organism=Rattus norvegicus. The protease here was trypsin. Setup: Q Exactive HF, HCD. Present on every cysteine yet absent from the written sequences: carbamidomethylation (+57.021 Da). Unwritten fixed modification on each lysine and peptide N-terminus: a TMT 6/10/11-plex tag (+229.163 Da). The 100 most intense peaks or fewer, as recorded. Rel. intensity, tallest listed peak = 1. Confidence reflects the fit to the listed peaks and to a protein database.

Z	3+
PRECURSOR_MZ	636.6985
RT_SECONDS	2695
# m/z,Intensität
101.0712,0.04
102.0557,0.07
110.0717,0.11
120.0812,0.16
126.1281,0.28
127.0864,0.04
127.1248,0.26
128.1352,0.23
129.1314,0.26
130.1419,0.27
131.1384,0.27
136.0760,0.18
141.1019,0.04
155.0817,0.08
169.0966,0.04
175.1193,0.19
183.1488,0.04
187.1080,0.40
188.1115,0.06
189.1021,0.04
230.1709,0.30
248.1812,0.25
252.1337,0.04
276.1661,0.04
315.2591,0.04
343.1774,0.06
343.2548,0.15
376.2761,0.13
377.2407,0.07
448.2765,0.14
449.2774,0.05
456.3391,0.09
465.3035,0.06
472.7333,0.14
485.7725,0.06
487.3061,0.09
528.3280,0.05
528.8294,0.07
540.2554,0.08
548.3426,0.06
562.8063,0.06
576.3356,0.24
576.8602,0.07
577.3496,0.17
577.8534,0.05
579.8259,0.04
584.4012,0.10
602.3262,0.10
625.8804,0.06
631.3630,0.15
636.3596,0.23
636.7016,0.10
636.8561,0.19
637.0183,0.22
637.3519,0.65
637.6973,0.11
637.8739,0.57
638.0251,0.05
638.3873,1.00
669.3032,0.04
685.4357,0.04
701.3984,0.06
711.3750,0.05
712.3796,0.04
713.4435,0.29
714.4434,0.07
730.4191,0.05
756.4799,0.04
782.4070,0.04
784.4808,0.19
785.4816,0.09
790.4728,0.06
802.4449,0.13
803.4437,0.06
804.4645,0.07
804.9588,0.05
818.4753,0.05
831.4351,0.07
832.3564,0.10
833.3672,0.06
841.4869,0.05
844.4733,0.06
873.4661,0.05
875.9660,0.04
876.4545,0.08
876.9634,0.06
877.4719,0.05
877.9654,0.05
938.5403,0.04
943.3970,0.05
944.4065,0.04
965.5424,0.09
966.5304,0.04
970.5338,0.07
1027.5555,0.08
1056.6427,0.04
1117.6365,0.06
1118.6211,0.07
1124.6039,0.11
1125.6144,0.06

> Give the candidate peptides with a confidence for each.
LLQEAPGPATVDALQR (confidence 99%)

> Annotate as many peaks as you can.
101.0712 imm(Q)
102.0557 imm(E)
126.1281 tag reporter
127.1248 tag reporter
128.1352 tag reporter
129.1314 tag reporter
130.1419 tag reporter
131.1384 tag reporter
175.1193 y1
230.1709 cleaved tag
252.1337 PGP internal
315.2591 a1
343.2548 b1
456.3391 b2
485.7725 y9++
487.3061 y4
562.8063 y11++
584.4012 b3
602.3262 y5
636.7016 precursor+++
701.3984 y6
713.4435 b4
714.4434 b4 isotope
756.4799 a5
784.4808 b5
785.4816 b5 isotope
802.4449 y7
803.4437 y7 isotope
873.4661 y8
938.5403 b7
970.5338 y9
1027.5555 y10
1124.6039 y11
1125.6144 y11 isotope

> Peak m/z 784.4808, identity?
For m/z 784.4808, the assignment is b5: the first 5 residues (LLQEA), charge 1+.

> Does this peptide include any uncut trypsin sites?
No missed cleavages.